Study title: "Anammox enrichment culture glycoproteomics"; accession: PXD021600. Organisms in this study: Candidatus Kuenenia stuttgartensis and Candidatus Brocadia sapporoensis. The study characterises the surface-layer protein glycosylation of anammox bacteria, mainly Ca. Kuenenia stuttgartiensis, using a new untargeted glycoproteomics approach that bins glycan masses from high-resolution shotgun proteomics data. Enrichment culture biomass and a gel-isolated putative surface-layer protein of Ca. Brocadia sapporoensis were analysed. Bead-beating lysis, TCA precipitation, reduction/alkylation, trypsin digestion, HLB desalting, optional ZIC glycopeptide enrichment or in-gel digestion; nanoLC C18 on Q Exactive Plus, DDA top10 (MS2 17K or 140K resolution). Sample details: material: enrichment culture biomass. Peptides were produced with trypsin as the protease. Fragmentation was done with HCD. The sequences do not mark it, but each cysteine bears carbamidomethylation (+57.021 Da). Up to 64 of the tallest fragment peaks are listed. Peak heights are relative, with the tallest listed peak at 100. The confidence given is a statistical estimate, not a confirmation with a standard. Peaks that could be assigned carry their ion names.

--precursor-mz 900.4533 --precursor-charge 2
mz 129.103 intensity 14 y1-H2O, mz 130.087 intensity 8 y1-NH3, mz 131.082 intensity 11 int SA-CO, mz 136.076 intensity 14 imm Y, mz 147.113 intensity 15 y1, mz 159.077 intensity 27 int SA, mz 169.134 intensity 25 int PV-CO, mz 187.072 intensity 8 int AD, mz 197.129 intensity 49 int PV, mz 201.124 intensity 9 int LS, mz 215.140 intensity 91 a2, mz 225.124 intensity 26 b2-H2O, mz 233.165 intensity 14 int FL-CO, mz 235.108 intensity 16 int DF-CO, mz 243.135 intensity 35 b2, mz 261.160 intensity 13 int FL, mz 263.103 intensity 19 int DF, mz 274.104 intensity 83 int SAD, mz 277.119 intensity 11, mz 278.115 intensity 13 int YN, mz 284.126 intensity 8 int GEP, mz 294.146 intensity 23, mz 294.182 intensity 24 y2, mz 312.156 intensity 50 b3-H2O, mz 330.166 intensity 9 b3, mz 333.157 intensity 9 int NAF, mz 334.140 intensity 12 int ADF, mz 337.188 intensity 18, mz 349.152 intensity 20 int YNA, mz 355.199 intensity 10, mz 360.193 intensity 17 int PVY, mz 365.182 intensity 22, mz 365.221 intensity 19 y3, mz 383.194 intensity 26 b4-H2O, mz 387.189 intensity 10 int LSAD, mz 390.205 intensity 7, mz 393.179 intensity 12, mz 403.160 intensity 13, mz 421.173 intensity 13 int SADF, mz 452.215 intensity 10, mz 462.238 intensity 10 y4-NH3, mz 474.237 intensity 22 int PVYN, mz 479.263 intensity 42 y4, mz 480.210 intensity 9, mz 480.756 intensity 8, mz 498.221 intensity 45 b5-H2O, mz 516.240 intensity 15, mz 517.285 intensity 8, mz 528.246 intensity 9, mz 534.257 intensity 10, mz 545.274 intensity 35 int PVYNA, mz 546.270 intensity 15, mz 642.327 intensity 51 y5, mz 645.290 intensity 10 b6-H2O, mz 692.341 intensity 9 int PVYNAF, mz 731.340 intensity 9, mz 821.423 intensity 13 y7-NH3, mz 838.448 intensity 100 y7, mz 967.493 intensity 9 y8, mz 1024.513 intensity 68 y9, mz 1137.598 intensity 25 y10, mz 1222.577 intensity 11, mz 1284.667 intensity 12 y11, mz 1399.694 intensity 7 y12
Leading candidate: ELSADFLGEPVYNAFK, confident, 99%
Molecular formula: C84H122N18O26; Calculated mass: 1798.8778 Da; Mass error: +7.9 ppm; Explained intensity: 84%; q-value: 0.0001; From protein: Putative hydroxylamine oxidoreductase hao (hao_2, A0A2C9CG41); Position in protein: 440-455; Protein's organism: Kuenenia stuttgartiensis; Order not fixed by the main ion series: E1-L2, P10-V11